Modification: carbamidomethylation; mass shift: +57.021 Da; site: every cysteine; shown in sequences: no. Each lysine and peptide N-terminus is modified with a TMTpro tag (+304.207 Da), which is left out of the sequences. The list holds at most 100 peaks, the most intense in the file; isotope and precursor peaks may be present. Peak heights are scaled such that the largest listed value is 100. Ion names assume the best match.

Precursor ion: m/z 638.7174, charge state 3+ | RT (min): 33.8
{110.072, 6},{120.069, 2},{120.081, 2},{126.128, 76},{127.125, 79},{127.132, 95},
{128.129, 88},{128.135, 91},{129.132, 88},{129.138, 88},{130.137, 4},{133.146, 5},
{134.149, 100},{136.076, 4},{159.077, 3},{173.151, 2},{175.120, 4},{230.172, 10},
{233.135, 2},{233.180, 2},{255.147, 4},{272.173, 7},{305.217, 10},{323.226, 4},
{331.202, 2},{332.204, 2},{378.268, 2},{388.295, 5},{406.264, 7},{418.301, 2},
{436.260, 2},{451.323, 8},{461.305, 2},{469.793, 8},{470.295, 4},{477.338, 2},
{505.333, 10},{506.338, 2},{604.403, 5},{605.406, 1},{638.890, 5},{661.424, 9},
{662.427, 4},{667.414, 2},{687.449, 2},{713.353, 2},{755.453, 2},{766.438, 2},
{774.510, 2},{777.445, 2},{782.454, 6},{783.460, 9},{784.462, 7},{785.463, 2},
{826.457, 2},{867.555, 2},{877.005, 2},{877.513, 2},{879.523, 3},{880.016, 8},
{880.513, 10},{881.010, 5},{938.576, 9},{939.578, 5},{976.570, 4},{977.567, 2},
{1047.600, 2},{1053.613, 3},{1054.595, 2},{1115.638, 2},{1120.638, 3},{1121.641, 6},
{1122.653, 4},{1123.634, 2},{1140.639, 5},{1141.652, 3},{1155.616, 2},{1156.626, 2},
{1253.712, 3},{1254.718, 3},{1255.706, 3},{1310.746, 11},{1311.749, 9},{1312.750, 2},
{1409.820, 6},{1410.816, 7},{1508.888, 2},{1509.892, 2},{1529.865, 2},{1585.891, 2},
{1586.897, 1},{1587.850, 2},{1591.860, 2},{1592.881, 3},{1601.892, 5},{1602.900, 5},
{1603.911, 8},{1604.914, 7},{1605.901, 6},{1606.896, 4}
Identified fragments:
134.149 tag reporter
127.132 tag reporter
128.135 tag reporter
129.132 tag reporter
128.129 tag reporter
129.138 tag reporter
127.125 tag reporter
126.128 tag reporter
1310.746 y9+
505.333 b2+
305.217 whole tag
938.576 y5+
1311.749 y9+ iso1
661.424 b4+
469.793 y5++
406.264 b1+
272.173 y2+
1410.816 y10+ iso1
1409.820 y10+
1140.639 y7+
604.403 b3+
133.146 tag reporter
939.578 y5+ iso1
136.076 immonium Y
976.570 b7+
255.147 y2-NH3+
175.120 y1+
130.137 tag reporter
470.295 y5++ iso1
662.427 b4+ iso1
1141.652 y7+ iso1
1053.613 y6+
1254.718 y8+ iso1
1253.712 y8+
1047.600 b8+
1312.750 y9+ iso2
1509.892 y11+ iso1
774.510 b5+
667.414 internal-AYK
977.567 b7+ iso1
687.449 y3-NH3+
1508.888 y11+
477.338 a2+
506.338 b2+ iso1
378.268 a1+
605.406 b3+ iso1
Suggested sequence: TVVGLSDAYKPR
Probability correct: 99%
Modified residues: only the fixed ones; Calculated monoisotopic mass: 1913.1231 Da; Precursor error: +3.8 ppm; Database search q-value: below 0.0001; Taxon: Mus musculus; Residues the ladder does not order: Y9-K10

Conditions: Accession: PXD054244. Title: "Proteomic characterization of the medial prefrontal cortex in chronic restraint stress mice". The sample derives from Mus musculus. The protease used was trypsin. MS instrument: Orbitrap Fusion Lumos.